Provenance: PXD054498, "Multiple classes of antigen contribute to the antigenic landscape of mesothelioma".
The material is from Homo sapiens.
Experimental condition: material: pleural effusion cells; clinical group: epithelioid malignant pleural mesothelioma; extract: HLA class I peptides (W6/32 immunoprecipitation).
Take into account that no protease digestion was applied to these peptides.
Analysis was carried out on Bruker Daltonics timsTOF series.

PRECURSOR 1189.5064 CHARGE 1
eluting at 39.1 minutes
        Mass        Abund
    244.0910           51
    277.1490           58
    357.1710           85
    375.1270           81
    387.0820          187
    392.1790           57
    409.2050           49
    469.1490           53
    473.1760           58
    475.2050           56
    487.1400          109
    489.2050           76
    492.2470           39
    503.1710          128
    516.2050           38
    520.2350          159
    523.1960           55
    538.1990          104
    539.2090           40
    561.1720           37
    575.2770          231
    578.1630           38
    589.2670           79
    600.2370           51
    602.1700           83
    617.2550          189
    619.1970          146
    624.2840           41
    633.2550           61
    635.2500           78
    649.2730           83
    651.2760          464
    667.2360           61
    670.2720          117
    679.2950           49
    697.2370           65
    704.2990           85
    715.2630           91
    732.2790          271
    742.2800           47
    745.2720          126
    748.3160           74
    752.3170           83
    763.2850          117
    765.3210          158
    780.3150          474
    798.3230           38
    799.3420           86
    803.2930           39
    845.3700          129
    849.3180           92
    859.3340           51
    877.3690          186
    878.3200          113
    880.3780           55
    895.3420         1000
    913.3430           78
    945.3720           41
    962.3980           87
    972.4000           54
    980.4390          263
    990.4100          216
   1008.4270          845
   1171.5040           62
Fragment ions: y(5) = 670.2720, y(6) = 798.3230, y(7) = 913.3430, b(2) = 277.1490, b(3) = 392.1790, b(4) = 520.2350, b(5) = 651.2760, b(6) = 780.3150, b(7) = 895.3420, b(8) = 1008.4270, b(5)-18 = 633.2550, b(6)-17 = 763.2850, b(7)-17 = 878.3200, b(8)-18 = 990.4100, a(4) = 492.2470, a(6) = 752.3170, a(8) = 980.4390, parent-18 = 1171.5040, int(DQ) = 244.0910, int(LDQ) = 357.1710, int(DQM) = 375.1270
ID: YLDQMEDLY
How sure: confident, 99%
Molecular formula: C53H76N10O19S | Share of listed intensity explained: 54% | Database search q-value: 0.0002 | Protein: ATPase GET3 (GET3, O43681) | Precursor neutral mass: 1188.499 Da | Order not fixed by the main ion series: Y1-L2